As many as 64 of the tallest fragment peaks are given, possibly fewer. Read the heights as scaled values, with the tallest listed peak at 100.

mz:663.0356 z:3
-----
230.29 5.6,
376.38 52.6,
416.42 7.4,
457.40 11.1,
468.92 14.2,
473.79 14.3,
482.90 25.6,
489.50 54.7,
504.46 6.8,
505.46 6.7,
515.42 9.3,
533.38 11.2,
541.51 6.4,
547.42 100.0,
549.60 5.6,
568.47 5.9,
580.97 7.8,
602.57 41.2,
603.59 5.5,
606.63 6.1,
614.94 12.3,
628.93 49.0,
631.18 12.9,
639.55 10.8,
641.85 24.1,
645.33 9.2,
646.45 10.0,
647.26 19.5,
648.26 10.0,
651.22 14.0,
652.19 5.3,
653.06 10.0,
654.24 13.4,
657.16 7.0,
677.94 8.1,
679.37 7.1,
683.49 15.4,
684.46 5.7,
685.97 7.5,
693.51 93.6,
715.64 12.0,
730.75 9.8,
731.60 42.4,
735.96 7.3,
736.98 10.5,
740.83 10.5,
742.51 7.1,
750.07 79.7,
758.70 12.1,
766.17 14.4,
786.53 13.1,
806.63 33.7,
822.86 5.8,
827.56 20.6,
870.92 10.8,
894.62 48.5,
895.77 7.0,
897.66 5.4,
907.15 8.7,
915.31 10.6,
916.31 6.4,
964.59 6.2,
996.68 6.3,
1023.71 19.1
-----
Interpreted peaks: 547.42 [b8^2] | 693.51 [b10^2] | 750.07 [b11^2] | 489.50 [y2] | 376.38 [y1] | 628.93 [b9^2] | 894.62 [y5] | 731.60 [y4] | 602.57 [y3] | 806.63 [b12^2] | 482.90 [b7^2] | 827.56 [b6] | 1023.71 [y6] | 683.49 [b4] | 766.17 [y11^2] | 457.40 [b2] | 653.06 [y9^2] | 580.97 [y7^2] | 657.16 [parent-H2O^3] | 895.77 [y5+i] | 964.59 [b7] | 603.59 [y3+i]
Candidates, best first:
1. (tmt)-NIPEGSHQ(deam)YELLK(tmt)	almost certain
Mass error: +1.1 ppm; Share of listed intensity explained: 65%; Cleavages seen: 9 of 12; Precursor neutral mass: 1986.085 Da; Order not fixed by the main ion series: N1-I2, P3-E4, G5-S6

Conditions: The sample analysed here came from Homo sapiens. Sample conditions: run type: fraction series; strain: Jurkat; material: cells; health: T-cell acute lymphoblastic leukemia cell line; time: 4 hours; tmt channels: vehicle (DMSO) x3, ALV1 1 µM, ALV2 1 µM; fraction: 18. The sample was digested using trypsin. Note that the data were acquired on Orbitrap Fusion Lumos with CID fragmentation. Fragment tolerance: 0.5 m/z.